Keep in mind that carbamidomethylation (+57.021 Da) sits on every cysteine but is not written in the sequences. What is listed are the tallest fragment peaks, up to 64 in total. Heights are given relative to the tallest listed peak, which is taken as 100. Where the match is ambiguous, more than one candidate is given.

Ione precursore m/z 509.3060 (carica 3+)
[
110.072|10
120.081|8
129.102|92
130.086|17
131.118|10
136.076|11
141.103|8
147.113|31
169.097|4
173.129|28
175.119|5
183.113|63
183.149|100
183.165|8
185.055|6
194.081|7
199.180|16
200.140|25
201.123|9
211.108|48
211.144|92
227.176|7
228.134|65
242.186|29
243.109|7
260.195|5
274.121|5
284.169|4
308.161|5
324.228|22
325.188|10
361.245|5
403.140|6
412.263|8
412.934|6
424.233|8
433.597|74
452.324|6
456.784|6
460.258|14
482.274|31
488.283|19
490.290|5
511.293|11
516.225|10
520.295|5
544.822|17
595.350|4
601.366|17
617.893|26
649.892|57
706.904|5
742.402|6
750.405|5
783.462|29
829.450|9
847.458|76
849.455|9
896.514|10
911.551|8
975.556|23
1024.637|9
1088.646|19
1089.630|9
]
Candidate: LNPIIKPLM[+15.9949]ETIK
ID confidence: secure
Monoisotopic mass: 1524.8949 Da | Mass error: +0.8 ppm | Bonds covered: 11 of 12 | Protein: TATA-binding protein-associated factor 172 (BTAF1, O14981) | Location: 874-886 | Precursor neutral mass: 1524.896 Da | Order taken from the database: L8-M9
Peak labels:
147.113,y1+ +K
260.195,y2+ +I
361.245,y3+ +T
490.290,y4+ +E
750.405,y6+ +LM[+15.9949]
847.458,y7+ +P
424.233,y7++
975.556,y8+ +K
488.283,y8++
1088.646,y9+ +I
544.822,y9++
601.366,y10++ +I
649.892,y11++ +P
433.597,y11+++
706.904,y12++ +N
228.134,b2+ +LN
325.188,b3+ +P
129.102,y1-H2O+
130.086,y1-NH3+
242.186,y2-H2O+
783.462,y7-CH4SO+
829.450,y7-H2O+
911.551,y8-CH4SO+
1024.637,y9-CH4SO+
617.893,y11-CH4SO++
211.108,b2-NH3+
308.161,b3-NH3+
200.140,a2+
324.228,PII internal
452.324,PIIK internal

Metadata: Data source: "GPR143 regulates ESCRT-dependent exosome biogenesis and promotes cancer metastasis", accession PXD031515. The sample was sourced from Homo sapiens. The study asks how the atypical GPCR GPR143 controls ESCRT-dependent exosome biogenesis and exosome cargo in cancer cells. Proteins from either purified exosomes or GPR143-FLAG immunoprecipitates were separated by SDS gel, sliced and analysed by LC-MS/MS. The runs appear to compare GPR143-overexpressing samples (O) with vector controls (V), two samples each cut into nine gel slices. Analysis was carried out on Q Exactive.